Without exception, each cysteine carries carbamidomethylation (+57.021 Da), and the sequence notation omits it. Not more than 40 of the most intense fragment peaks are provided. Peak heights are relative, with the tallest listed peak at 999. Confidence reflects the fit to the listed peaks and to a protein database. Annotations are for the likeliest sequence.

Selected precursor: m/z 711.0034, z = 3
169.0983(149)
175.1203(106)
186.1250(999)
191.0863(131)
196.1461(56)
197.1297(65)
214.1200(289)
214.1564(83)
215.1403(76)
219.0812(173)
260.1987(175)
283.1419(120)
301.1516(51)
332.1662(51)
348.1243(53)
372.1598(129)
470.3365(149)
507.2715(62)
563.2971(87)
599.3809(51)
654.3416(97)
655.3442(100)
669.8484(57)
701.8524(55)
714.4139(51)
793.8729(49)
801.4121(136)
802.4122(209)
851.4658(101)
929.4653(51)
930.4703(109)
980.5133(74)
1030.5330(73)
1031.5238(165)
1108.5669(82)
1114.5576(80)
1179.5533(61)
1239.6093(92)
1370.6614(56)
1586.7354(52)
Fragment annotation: a2 at 186.1250, internal SM-28 at 191.0863, b2 at 214.1200, internal SM at 219.0812, y2 at 260.1987, b3-18 at 283.1419, b3 at 301.1516, internal SML at 332.1662, internal SEM at 348.1243, y4 at 470.3365, y5 at 599.3809, y6 at 714.4139, y13^2 at 793.8729, y7 at 851.4658, y8 at 980.5133, y9 at 1108.5669, y10 at 1239.6093, y11 at 1370.6614, y13 at 1586.7354
Sequence: NVSMLSEMMQEHDEPILK
Confidence in the match: very strong
Modified residues: none
Formula: C89H147N23O31S3
Calculated mass: 2129.9795 Da
Backbone bonds with an ion: 12 of 17
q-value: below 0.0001
Protein's organism: Bombyx mori
Neutral mass: 2129.988 Da
Likely also present: QIM(+15.99)TQFFNFAR (2+, m/z 709.85): y1 at 175.1203, y4 at 507.2715, y5 at 654.3416, y6 at 801.4121, y7 at 929.4653

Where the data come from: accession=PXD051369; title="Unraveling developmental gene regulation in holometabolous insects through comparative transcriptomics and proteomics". This sample is of Bombyx mori origin. Sample conditions: material: whole animal; time: egg, freshly laid (white); stage: egg. The proteins underwent trypsin digestion. Instrument = Orbitrap Exploris 480; fragmentation = HCD.